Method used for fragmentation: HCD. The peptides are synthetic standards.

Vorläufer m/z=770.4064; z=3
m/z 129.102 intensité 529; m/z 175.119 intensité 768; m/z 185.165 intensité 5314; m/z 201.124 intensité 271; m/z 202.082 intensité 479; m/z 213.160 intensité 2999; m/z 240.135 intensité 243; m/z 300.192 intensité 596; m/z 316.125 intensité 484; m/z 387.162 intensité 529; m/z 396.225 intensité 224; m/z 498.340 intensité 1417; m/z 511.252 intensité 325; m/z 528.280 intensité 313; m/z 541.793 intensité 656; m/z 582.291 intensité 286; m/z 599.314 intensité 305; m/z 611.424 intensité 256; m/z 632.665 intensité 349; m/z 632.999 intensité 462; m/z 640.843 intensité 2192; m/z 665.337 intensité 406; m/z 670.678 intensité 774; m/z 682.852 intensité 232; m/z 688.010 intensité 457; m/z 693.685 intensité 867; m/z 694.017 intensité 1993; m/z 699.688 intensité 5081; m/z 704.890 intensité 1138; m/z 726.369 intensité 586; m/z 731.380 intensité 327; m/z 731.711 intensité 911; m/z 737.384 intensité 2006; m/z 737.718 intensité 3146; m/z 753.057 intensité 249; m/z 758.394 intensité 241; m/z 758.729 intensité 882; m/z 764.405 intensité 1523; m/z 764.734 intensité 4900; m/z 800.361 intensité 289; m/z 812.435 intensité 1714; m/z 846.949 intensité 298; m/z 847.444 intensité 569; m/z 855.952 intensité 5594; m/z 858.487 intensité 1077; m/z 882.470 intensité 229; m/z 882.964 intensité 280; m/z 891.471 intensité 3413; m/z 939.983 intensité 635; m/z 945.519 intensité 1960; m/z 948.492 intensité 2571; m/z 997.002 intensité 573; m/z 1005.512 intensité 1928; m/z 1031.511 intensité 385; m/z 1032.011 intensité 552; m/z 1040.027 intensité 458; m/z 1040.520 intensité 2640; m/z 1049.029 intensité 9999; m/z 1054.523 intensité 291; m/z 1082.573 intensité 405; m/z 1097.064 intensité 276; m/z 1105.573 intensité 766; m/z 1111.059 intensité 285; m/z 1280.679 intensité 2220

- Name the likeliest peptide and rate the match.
  1) VLSNNASSQKPTHSSC(cam)IPLLR (very high)

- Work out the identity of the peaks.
  1049.029 -> y19(2+), 855.952 -> y15(2+), 185.165 -> a2, 699.688 -> y19(3+), 764.734 -> precursor-17(3+), 891.471 -> y16(2+), 737.718 -> y20(3+) 13C, 213.160 -> b2, 1040.520 -> y19-17(2+), 948.492 -> y17(2+), 1280.679 -> y11, 640.843 -> y11(2+), 737.384 -> y20(3+), 945.519 -> y8, 1005.512 -> y18(2+), 812.435 -> y14(2+), 764.405 -> precursor-18(3+), 498.340 -> y4, 704.890 -> y12(2+), 858.487 -> y7, 670.678 -> y18(3+), 175.119 -> y1, 1105.573 -> y20(2+), 541.793 -> y9(2+), 939.983 -> y17-17(2+), 300.192 -> b3, 726.369 -> b14(2+), 997.002 -> y18-17(2+), 847.444 -> y15-17(2+), 387.162 -> internal SNNA, 316.125 -> internal SNN, 202.082 -> internal SN, 1040.027 -> y19-18(2+), 1082.573 -> y9, 511.252 -> b5-17, 528.280 -> b5, 599.314 -> b6, 846.949 -> y15-18(2+), 582.291 -> b6-17, 882.964 -> y16-17(2+), 1097.064 -> y20-17(2+), 201.124 -> internal LS, 611.424 -> y5, 682.852 -> b13(2+), 882.470 -> y16-18(2+), 396.225 -> b4-18